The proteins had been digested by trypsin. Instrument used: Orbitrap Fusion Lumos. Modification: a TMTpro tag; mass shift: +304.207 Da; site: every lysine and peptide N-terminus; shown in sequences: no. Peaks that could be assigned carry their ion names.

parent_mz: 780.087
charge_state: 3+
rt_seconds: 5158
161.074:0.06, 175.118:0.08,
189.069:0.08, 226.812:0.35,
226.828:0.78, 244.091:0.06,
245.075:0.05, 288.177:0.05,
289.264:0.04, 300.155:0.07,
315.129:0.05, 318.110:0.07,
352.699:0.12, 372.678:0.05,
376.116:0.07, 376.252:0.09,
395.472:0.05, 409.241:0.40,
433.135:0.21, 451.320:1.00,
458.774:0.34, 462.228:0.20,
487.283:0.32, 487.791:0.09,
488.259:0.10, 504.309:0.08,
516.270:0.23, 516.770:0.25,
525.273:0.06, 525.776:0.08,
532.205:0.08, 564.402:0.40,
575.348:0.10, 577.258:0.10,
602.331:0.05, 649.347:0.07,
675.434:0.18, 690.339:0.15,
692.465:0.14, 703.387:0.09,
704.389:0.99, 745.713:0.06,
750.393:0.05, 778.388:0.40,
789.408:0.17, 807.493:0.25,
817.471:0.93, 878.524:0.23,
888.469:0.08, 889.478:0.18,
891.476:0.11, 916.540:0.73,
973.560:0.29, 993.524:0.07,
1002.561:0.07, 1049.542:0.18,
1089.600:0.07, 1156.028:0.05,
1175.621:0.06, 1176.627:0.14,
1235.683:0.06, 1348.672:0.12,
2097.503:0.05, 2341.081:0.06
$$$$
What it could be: unassigned
Observed mass: 2337.239 Da